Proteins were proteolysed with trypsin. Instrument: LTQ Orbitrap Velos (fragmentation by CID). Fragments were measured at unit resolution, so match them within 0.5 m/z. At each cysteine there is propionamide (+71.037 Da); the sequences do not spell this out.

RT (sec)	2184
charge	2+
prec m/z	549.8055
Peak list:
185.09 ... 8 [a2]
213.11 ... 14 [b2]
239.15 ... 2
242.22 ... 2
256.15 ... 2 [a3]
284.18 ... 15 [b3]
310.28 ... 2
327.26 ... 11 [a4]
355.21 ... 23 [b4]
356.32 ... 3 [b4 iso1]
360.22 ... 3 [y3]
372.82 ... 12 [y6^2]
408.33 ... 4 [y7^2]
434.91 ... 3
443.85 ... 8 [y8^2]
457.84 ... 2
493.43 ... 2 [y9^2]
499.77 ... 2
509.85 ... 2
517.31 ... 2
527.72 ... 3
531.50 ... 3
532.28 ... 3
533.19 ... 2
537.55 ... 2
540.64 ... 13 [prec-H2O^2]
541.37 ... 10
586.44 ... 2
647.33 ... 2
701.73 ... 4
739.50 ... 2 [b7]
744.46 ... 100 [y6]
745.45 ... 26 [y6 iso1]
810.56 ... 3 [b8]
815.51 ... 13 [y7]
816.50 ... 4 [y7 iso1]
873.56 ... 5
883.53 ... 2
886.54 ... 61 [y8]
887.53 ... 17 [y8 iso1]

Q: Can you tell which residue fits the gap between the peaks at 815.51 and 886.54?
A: The peaks are 71.03 apart, matching alanine (A) with residue mass 71.04.

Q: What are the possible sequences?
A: LVAAPTWANR
Probability correct: 99%

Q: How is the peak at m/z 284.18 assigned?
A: The ion at m/z 284.18 is b3, corresponding to the first 3 residues (LVA), charge 1+.

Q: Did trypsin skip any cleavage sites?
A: There are none.

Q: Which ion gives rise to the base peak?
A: mz=744.46; ion=y6; description=the last 6 residues (PTWANR), charge 1+

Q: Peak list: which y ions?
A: y3, y6, y7, y8 and y9.